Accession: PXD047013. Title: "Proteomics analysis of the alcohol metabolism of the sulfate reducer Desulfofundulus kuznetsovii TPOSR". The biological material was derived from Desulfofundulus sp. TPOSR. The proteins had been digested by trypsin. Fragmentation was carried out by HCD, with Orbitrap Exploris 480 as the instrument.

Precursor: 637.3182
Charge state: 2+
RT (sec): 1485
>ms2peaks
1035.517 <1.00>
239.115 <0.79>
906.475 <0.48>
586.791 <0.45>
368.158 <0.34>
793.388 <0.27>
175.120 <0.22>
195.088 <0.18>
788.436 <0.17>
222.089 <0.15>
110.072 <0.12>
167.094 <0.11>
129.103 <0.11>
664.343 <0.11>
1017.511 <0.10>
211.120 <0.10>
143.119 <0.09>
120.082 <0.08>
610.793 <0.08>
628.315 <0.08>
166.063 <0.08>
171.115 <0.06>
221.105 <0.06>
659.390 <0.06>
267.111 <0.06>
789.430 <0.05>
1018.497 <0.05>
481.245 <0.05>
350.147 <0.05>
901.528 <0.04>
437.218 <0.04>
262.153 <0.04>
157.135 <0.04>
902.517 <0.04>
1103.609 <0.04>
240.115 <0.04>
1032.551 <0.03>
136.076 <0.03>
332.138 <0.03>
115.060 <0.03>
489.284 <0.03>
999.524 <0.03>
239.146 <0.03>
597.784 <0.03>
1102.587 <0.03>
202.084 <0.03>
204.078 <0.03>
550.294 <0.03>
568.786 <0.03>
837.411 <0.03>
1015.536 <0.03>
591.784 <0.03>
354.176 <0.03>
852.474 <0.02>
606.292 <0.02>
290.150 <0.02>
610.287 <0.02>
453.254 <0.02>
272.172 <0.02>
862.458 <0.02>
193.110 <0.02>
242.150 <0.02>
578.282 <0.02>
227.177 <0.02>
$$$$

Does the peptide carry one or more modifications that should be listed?
None.

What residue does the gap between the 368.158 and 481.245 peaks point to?
Taking the difference yields 113.087, in agreement with leucine or isoleucine (L/I), residue mass 113.084.

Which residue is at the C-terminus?
Residue: arginine (R).

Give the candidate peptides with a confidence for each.
  THEIENLFDR, 99%

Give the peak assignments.
y1 (175.120); y2 (290.150); y3 (437.218); y5 (664.343); y6 (793.388); y7 (906.475); y8 (1035.517); y9^2 (586.791); b2 (239.115); b3 (368.158); b4 (481.245); b5 (610.287); b7 (837.411); y8-H2O (1017.511); y8-NH3 (1018.497); y9-NH3^2 (578.282); b2-H2O (221.105); b3-H2O (350.147); a2 (211.120); p-H2O^2 (628.315); int(HE) (267.111); imm. H (110.072); imm. F (120.082)